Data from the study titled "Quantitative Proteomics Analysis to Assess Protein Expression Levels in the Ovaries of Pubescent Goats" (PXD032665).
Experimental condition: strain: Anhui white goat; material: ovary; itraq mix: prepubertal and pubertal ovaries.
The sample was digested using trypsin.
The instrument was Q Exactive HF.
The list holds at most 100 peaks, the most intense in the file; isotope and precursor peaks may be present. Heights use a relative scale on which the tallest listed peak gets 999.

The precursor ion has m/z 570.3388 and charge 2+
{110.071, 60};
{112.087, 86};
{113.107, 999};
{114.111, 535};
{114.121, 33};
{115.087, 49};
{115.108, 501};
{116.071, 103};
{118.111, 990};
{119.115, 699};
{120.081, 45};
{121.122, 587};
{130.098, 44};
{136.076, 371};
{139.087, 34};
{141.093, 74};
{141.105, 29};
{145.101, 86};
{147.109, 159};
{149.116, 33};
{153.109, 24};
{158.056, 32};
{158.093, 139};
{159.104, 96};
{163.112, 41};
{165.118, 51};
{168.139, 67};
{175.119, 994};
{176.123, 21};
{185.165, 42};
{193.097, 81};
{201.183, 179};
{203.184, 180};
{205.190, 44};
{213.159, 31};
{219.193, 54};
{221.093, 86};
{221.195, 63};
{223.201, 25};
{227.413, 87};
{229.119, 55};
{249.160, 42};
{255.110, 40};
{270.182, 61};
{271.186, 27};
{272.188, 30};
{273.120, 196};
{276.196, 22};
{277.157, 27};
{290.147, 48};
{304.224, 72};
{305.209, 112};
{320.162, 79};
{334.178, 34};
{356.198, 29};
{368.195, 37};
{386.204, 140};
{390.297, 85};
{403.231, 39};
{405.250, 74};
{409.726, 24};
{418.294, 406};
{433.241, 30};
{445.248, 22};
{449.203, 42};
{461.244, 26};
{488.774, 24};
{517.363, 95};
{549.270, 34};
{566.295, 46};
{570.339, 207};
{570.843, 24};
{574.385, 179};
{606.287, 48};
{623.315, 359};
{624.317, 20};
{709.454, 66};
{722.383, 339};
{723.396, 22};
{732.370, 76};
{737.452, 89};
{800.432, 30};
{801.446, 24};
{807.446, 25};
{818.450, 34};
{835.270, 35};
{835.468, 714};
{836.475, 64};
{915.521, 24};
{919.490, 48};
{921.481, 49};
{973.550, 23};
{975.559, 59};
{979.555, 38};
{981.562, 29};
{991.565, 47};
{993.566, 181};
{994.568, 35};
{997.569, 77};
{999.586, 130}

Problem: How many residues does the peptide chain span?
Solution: 7 residues in total.

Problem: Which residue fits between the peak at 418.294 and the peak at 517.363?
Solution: The residue mass of valine (V) is 99.068, which matches the gap of 99.069.

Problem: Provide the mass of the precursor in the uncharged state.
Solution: 1138.663 Da. Working: subtract the proton mass 1.00728 from the m/z, then multiply by 2.

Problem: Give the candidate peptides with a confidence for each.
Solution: (itraq8)-LVGYLDR
Assignment confidence: confident

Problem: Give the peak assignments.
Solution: imm. R-17 = 112.087, reporter = 113.107, reporter = 114.111, reporter = 114.121, reporter = 115.108, reporter = 118.111, reporter = 119.115, reporter = 121.122, imm. Y = 136.076, y1-17 = 158.093, y1 = 175.119, y1 M+1 = 176.123, int(GY-28) = 193.097, int(GY) = 221.093, int(LD) = 229.119, y2-17 = 273.120, y2 = 290.147, int(VGY) = 320.162, int(GYL) = 334.178, y3-17 = 386.204, a1 = 390.297, y3 = 403.231, b1 = 418.294, int(VGYL) = 433.241, int(GYLD) = 449.203, b2 = 517.363, y4-17 = 549.270, y4 = 566.295, parent(2+) = 570.339, parent(2+) M+1 = 570.843, b3 = 574.385, y5-17 = 606.287, y5 = 623.315, y5 M+1 = 624.317, a4 = 709.454, y6 = 722.383, b4 = 737.452

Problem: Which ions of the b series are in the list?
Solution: b1, b2, b3 and b4.